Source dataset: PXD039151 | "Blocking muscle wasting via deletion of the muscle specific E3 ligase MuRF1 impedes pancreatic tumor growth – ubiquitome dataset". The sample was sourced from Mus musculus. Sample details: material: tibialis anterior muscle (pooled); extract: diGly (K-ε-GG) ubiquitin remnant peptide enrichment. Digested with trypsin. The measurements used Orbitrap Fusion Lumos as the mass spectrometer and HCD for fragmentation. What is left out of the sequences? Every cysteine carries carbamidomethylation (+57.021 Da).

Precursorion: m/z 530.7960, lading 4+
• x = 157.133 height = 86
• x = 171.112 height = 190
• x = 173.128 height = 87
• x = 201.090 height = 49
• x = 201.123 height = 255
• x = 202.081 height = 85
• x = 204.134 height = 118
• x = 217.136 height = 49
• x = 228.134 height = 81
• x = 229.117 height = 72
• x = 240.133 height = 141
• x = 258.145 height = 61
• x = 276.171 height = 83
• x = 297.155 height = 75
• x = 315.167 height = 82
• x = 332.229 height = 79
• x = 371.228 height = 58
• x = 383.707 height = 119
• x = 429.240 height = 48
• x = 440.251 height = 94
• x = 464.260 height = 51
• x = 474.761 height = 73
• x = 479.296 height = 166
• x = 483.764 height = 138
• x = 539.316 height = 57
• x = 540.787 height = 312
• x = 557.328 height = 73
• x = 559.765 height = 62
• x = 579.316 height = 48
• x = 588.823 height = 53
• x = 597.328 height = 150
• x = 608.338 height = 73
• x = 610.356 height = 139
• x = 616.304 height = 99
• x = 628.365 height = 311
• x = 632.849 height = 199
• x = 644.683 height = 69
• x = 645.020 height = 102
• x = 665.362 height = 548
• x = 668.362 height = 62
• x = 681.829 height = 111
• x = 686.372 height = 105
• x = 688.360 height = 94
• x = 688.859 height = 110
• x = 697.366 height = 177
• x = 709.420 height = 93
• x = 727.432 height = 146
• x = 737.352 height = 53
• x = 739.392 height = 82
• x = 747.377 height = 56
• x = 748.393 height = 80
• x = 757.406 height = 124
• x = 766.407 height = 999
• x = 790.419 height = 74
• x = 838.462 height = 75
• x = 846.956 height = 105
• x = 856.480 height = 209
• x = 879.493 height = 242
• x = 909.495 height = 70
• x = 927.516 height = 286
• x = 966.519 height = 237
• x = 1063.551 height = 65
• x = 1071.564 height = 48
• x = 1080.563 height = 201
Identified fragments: b2 at 171.112, int(LS-CO) at 173.128, int(LS) at 201.123, int(NS) at 202.081, y2 at 204.134, int(LN) at 228.134, int(VE) at 229.117, int(EK-H2O) at 240.133, int(EK) at 258.145, int(FK) at 276.171, int(LNS-H2O) at 297.155, int(LNS) at 315.167, y3 at 332.229, int(EKL) at 371.228, y7 2+ at 383.707, y8 2+ at 440.251, b9 2+ at 464.260, y9-H2O 2+ at 474.761, y4 at 479.296, y9 2+ at 483.764, y10 2+ at 540.787, y11 2+ at 597.328, y5 at 608.338, b6-H2O at 610.356, b6 at 628.365, y12 2+ at 632.849, y6 at 665.362, y13-H2O 2+ at 688.360, y13-NH3 2+ at 688.859, y13 2+ at 697.366, b7-H2O at 709.420, b7 at 727.432, y7-H2O at 748.393, y7 at 766.407, y15 2+ at 790.419, b8-H2O at 838.462, y16 2+ at 846.956, b8 at 856.480, y8 at 879.493, b9-H2O at 909.495, b9 at 927.516, y9 at 966.519, y10 at 1080.563
Best candidate: AVEKLSVEALNSLTGEFKGK (99%)
Chemical formula: C94H158N24O31 | Calculated mass: 2119.1525 Da | Intensity explained: 82% | Backbone bonds with an ion: 16 of 19 | Organism: Mus musculus | Observed mass: 2119.155 Da